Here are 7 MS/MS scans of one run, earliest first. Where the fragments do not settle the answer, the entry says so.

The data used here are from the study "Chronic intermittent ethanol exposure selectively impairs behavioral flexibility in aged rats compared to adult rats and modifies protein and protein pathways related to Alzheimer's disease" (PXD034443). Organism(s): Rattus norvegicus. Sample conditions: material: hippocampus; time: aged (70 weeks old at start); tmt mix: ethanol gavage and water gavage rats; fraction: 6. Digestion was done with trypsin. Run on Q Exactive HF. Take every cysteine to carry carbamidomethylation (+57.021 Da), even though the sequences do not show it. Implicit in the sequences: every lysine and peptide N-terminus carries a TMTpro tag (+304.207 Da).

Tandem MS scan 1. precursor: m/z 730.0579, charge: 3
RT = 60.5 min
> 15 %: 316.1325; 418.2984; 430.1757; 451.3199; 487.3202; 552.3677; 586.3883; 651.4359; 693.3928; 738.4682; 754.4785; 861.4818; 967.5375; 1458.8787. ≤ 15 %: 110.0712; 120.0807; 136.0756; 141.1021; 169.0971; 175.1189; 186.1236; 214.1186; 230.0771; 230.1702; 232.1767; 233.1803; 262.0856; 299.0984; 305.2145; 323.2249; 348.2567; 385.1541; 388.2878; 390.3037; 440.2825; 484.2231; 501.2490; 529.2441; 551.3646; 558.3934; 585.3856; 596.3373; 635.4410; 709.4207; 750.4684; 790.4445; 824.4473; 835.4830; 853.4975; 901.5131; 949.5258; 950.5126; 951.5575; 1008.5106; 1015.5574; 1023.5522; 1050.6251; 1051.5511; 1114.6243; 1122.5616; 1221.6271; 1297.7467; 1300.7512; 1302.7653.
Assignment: unassigned

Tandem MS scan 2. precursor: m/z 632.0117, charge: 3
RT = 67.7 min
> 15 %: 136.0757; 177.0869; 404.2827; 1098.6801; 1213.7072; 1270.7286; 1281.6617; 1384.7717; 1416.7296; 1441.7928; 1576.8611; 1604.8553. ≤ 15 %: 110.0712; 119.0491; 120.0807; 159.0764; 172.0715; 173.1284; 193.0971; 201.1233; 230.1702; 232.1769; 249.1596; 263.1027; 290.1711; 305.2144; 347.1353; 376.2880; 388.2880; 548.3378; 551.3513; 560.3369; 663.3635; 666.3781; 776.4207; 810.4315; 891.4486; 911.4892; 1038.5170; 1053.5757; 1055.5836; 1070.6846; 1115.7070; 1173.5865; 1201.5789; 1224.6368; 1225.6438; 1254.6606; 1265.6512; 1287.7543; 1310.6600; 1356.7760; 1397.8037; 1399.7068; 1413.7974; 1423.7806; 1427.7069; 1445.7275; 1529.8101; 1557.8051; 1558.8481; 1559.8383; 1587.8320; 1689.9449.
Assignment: VFDKDGNGYISA, 0.99
Molecular formula: C73[13C]14H134N16[15N]4O26
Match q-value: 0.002
Annotated peaks: 1441.7928: b8 | 136.0757: Imm-Y | 1576.8611: a9 | 1604.8553: b9 | 1213.7072: b5 | 177.0869: y2 | 1384.7717: b7 | 404.2827: b1 | 1098.6801: b4 | 1270.7286: b6 | 1423.7806: b8-H2O | 666.3781: b3 | 1413.7974: a8 | 120.0807: Imm-F | 551.3513: b2 | 305.2144: cleaved tag | 201.1233: IS internal | 1587.8320: b9-NH3 | 376.2880: a1 | 1356.7760: a7 | 173.1284: IS-CO internal | 159.0764: y2-H2O | 290.1711: y3 | 810.4315: FDKD internal | 263.1027: FD internal | 1070.6846: a4 | 172.0715: GN internal | 663.3635: DKD internal | 548.3378: DK internal

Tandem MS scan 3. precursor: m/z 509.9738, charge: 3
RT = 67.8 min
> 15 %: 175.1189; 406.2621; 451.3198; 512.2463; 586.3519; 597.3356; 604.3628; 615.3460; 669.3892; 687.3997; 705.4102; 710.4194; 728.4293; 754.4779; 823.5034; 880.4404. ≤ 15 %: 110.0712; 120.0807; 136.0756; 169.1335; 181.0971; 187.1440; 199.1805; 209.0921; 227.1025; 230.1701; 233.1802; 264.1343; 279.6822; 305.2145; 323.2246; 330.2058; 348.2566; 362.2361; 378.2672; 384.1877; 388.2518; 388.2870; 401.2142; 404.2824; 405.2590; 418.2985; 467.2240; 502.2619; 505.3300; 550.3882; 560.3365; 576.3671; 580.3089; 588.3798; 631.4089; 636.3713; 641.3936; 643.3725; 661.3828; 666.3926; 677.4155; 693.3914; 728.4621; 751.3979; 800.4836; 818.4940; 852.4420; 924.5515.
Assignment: none found

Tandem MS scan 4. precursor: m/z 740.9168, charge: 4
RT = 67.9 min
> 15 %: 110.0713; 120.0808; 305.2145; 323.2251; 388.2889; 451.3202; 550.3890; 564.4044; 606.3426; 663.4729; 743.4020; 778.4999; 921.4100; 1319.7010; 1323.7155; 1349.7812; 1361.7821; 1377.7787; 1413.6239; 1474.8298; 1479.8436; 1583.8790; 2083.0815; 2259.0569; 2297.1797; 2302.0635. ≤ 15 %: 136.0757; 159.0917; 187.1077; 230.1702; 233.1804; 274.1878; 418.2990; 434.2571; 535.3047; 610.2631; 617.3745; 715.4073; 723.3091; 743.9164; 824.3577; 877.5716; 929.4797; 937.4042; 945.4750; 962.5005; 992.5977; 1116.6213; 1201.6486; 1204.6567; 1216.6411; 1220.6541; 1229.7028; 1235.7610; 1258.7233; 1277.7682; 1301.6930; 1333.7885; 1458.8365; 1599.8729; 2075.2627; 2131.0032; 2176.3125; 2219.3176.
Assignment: ETAHW[Oxidation]KPPPWNDVDVLK, 0.55; or ETAHWKPPPW[Oxidation]NDVDVLK, 0.10; or ETAHWKP[Oxidation]PPWNDVDVLK, 0.05
Annotated peaks (top candidate): 1377.7787: b6 | 451.3202: y1 | 564.4044: y2 | 110.0713: Imm-H | 743.4020: b4 | 778.4999: y4 | 606.3426: b3 | 305.2145: cleaved tag | 1349.7812: a6 | 663.4729: y3 | 1583.8790: y11 | 1474.8298: b7 | 743.9164: y10^2+ | 945.4750: b5 | 715.4073: a4 | 610.2631: PPWND internal | 434.2571: b1 | 535.3047: b2 | 992.5977: y6 | 877.5716: y5 | 159.0917: Imm-W

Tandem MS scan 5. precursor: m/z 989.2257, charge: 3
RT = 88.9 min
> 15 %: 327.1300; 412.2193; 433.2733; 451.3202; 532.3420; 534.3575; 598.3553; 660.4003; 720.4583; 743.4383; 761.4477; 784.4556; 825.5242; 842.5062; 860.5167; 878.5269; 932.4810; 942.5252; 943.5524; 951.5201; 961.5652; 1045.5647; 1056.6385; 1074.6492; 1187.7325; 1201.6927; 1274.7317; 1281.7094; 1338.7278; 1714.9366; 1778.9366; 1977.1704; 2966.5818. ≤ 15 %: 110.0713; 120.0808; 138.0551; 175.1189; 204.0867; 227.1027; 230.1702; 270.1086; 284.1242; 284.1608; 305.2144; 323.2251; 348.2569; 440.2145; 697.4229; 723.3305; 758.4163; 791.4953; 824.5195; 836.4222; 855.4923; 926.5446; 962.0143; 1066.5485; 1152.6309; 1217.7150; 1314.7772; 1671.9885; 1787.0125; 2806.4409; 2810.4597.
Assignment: QVQTVTLIPGDGIGPEISASVM[Oxidation]K isolated at M+1, 0.99
Molecular formula: C118[13C]14H224N28[15N]4O41S
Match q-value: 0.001
Annotated peaks: 943.5524: b6-H2O | 1187.7325: b8 | 961.5652: b6 | 1074.6492: b7 | 761.4477: b4 | 1056.6385: b7-H2O | 660.4003: b3 | 860.5167: b5 | 451.3202: y1 | 598.3553: y2 | 743.4383: b4-H2O | 784.4556: y4 | 1338.7278: y10 | 842.5062: b5-H2O | 878.5269: y6-CH4SO | 532.3420: b2 | 1281.7094: y9 | 942.5252: y6 | 534.3575: y2-CH4SO | 327.1300: PGDG internal | 433.2733: b1 | 1274.7317: y10-CH4SO | 720.4583: y4-CH4SO | 855.4923: y5 | 284.1242: GPE internal | 697.4229: y3 | 791.4953: y5-CH4SO | 440.2145: PGDGI internal | 227.1027: PE internal | 305.2144: cleaved tag | 1217.7150: y9-CH4SO | 270.1086: PGD internal

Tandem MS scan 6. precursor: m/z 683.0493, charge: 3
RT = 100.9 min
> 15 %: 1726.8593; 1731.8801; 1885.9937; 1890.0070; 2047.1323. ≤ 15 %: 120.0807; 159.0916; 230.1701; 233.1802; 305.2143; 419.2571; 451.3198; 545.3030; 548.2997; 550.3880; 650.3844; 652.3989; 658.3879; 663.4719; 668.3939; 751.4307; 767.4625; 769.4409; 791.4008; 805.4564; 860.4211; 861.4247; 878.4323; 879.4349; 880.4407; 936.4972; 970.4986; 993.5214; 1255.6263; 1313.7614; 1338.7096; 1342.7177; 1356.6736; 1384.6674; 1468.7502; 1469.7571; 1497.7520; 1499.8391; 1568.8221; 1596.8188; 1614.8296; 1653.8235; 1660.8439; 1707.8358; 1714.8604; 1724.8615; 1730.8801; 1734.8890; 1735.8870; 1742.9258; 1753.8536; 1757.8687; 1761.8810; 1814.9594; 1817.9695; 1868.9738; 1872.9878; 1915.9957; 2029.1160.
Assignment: NEWGSLLEELVK and a sodium ion in place of a proton (+21.982 Da), position not fixed by the fragments, 0.40
Annotated peaks: 2047.1323: prec | 1384.6674: b9 | 548.2997: b2 | 1499.8391: y10 | 451.3198: y1 | 159.0916: Imm-W | 1497.7520: b10 | 1255.6263: b8 | 1596.8188: b11 | 1356.6736: a9 | 791.4008: b4 | 1313.7614: y9 | 1469.7571: a10 | 550.3880: y2 | 878.4323: b5 | 419.2571: b1 | 305.2143: cleaved tag | 1568.8221: a11 | 860.4211: b5-H2O | 663.4719: y3

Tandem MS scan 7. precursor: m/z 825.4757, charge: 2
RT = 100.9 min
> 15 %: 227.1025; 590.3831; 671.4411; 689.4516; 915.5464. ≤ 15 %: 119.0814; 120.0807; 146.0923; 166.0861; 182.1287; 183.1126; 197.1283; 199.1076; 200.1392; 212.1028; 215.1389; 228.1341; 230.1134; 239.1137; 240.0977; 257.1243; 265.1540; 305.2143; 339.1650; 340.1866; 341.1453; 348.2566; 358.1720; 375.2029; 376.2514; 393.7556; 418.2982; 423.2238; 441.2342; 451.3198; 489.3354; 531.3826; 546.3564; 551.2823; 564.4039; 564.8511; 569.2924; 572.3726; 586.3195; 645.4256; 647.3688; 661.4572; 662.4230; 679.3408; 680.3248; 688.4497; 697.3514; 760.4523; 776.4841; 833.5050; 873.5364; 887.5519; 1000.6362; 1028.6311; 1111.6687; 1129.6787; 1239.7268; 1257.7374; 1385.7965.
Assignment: ALTVPELTQQVF, 0.99
Molecular formula: C70[13C]7H125N15[15N]2O22
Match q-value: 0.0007
Annotated peaks: 689.4516: b4 | 590.3831: b3 | 915.5464: b6 | 671.4411: b4-H2O | 227.1025: PE internal | 1028.6311: b7 | 489.3354: b2 | 1129.6787: b8 | 572.3726: b3-H2O | 340.1866: PEL internal | 230.1134: TQ internal | 661.4572: a4 | 376.2514: b1 | 257.1243: QQ internal | 358.1720: TQQ internal | 166.0861: y1 | 697.3514: PELTQQ internal | 1111.6687: b8-H2O | 120.0807: Imm-F | 348.2566: a1 | 441.2342: PELT internal | 569.2924: PELTQ internal | 199.1076: PE-CO internal | 1385.7965: b10 | 200.1392: QV-CO internal | 375.2029: y3-H2O | 1239.7268: b9-H2O | 228.1341: QV internal | 1000.6362: a7 | 887.5519: a6 | 212.1028: TQ-H2O internal | 215.1389: LT internal | 305.2143: cleaved tag | 265.1540: y2 | 1257.7374: b9 | 197.1283: VP internal